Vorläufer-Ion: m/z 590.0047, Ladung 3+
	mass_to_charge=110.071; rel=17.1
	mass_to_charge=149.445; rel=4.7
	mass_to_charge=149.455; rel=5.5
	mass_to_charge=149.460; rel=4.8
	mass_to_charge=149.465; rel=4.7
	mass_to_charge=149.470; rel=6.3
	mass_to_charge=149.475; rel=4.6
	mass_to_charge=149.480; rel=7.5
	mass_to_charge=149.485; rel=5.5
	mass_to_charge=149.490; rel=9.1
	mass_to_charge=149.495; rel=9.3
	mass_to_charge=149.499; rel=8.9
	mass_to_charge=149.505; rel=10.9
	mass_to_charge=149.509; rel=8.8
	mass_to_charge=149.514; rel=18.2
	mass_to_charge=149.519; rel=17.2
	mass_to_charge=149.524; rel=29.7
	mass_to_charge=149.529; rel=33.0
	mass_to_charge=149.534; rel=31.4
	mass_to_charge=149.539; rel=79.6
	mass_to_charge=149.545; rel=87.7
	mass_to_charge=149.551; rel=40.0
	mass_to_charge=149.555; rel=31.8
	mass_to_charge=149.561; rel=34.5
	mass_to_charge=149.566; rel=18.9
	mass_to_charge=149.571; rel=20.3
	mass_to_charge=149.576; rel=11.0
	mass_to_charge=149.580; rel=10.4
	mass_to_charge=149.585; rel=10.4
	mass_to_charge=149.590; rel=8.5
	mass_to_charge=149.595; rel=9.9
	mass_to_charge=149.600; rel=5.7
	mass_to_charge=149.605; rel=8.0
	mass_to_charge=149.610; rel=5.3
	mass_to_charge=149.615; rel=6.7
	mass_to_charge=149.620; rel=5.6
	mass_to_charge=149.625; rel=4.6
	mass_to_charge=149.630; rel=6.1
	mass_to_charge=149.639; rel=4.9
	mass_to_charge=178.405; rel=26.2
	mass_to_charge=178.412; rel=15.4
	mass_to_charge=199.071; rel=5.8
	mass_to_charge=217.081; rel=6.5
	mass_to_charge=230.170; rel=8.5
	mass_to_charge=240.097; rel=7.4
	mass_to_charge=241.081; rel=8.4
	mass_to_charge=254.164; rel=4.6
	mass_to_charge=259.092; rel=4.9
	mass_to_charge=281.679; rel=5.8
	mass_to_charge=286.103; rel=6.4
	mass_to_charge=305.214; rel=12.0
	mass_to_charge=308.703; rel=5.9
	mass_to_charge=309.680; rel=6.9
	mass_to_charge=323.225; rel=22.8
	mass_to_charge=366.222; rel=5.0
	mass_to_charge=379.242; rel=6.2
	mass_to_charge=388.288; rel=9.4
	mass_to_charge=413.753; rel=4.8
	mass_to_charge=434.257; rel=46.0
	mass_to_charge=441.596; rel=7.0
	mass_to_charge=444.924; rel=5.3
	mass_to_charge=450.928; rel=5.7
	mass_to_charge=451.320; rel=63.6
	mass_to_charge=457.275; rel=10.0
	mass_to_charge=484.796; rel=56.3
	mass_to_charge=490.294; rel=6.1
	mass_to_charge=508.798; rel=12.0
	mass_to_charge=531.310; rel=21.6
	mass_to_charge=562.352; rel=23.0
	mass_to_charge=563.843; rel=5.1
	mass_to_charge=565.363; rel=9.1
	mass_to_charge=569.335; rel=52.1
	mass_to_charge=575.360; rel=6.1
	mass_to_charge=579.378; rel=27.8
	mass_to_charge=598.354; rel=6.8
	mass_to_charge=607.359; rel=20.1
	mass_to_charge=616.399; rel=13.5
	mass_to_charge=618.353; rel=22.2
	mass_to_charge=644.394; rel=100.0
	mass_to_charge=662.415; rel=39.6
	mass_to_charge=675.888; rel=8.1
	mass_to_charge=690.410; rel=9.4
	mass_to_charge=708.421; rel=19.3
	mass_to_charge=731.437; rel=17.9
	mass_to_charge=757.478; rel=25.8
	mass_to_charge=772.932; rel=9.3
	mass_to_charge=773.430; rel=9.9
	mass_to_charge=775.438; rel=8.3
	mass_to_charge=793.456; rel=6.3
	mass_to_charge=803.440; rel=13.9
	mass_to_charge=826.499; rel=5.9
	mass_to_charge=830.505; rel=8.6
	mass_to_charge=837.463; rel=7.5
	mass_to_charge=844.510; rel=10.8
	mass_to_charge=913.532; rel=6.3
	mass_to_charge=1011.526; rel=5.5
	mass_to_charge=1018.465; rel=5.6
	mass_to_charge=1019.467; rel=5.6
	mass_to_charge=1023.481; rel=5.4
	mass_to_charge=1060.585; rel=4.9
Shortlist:
- (+304.21)-EPIISSEEQK(+304.21) (99%)
Modifications: a TMTpro tag on the N-terminus and a TMTpro tag on K10 | Elemental formula: C65[13C]14H132N14[15N]4O26 | Precursor error: +0.6 ppm | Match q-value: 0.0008 | Protein's organism: Homo sapiens | Precursor neutral mass: 1766.992 Da
Labelled peaks: y1 = 451.320, y2 = 579.378, y3 = 708.421, y4 = 837.463, y6 = 1011.526, b1 = 434.257, b2 = 531.310, b3 = 644.394, b4 = 757.478, b5 = 844.510, b7 = 1060.585, y2-NH3 = 562.352, y2-NH3(2+) = 281.679, y3-H2O = 690.410, b5-H2O = 826.499, b6-H2O = 913.532, a3 = 616.399, whole tag = 305.214

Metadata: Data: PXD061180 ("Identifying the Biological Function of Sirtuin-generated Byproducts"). The sample under study is from Homo sapiens. Sample details: strain: HCT116; material: cell lysate; extract: soluble fraction after 48-58 °C heat gradient; multiplexed treatments: water control, O-acetyl-ADP-ribose, ADP-ribose, nicotinamide, NAD, AMP (1 mM each). The digestion used trypsin. Setup: Orbitrap Fusion Lumos, HCD.